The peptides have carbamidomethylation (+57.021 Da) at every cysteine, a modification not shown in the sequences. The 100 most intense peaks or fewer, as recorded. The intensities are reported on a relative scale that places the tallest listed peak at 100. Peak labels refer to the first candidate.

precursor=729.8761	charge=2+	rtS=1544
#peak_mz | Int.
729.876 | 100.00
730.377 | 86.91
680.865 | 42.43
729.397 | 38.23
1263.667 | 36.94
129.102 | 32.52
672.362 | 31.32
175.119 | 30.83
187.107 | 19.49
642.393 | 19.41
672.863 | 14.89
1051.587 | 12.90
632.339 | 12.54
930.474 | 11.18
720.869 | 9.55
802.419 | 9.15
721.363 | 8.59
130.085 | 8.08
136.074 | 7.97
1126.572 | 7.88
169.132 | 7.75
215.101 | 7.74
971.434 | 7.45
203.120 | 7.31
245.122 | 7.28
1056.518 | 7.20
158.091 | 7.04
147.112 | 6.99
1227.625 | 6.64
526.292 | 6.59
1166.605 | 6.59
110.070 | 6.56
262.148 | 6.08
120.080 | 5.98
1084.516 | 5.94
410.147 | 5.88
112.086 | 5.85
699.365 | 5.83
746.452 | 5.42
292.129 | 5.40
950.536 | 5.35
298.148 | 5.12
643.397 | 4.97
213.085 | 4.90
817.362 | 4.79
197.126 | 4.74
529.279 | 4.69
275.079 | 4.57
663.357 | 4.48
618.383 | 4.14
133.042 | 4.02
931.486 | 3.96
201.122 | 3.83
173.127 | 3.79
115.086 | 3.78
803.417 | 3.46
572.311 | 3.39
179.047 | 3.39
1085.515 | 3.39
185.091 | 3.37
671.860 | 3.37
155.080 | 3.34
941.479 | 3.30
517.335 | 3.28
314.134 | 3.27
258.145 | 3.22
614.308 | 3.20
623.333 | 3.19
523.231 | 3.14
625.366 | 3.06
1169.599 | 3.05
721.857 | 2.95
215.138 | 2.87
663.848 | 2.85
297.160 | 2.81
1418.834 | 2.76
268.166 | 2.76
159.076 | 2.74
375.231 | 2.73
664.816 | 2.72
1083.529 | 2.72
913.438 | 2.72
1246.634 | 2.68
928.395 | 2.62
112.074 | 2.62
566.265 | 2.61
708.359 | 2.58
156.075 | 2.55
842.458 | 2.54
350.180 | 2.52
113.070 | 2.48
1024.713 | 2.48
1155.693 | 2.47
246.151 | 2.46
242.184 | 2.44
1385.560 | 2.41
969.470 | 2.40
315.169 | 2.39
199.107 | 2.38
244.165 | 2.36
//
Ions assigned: 175.119 [y1] | 262.148 [y2] | 375.231 [y3] | 642.393 [y6] | 802.419 [y7] | 930.474 [y8] | 572.311 [y10^2+] | 672.362 [y12^2+] | 215.101 [b2] | 529.279 [b5] | 817.362 [b7] | 971.434 [b9] | 1084.516 [b10] | 158.091 [y1-NH3] | 245.122 [y2-NH3] | 625.366 [y6-NH3] | 913.438 [y8-NH3] | 1126.572 [y10-NH3] | 1227.625 [y11-NH3] | 614.308 [y11-NH3^2+] | 663.357 [y12-H2O^2+] | 663.848 [y12-NH3^2+] | 187.107 [a2] | 1056.518 [a10] | 720.869 [p-H2O^2+] | 729.876 [p^2+] | 258.145 [internal-VTG] | 268.166 [internal-PGL] | 112.086 [imm(R-NH3)] | 133.042 [imm(C(cam))] | 643.397 [y6 13C] | 672.863 [y12^2+ 13C] | 730.377 [p^2+ 13C] | 803.417 [y7 13C] | 931.486 [y8 13C] | 1085.515 [b10 13C]
Matches:
* DVTGRQCPGLLSR, probability 0.99
Mods: only the fixed ones; Calculated mass: 1457.7409 Da; Precursor error: -2.2 ppm; Matched intensity: 53%; Neutral mass: 1457.738 Da; Order not fixed by the main ion series: G4-R5, P8-G9

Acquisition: Experimental condition: run type: standard. Frag. method: HCD. The peptides are synthetic standards.